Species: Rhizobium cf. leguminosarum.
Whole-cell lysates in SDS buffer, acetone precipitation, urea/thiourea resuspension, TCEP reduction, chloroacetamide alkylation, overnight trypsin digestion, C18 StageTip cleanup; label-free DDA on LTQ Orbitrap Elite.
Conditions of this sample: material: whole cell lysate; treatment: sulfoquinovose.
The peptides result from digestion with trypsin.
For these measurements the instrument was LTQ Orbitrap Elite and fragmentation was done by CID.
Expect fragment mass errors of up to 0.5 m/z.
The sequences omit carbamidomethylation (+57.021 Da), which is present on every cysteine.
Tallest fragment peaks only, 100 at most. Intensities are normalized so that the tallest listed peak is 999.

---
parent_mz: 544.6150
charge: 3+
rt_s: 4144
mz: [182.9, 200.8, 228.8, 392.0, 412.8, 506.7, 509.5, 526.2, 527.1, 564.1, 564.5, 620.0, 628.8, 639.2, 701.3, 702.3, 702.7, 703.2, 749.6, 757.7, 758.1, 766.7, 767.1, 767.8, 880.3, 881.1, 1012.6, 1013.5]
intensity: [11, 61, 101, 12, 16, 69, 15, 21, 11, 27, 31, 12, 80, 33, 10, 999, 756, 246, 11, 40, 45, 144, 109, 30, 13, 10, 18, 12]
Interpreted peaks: 702.3: y11(2+) | 766.7: y12(2+) | 228.8: b2 | 628.8: y10(2+) | 506.7: y8(2+) | 200.8: a2 | 757.7: y12-H2O(2+) | 639.2: y5 | 564.5: y9(2+) | 526.2: y4 | 880.3: b7
Proposed sequence: VEFEDPYILIHEK, 99%
Mods: none; Elemental formula: C77H114N16O23; Monoisotopic mass: 1630.8243 Da; Precursor mass error: -0.7 ppm; Cleavages seen: 8 of 12; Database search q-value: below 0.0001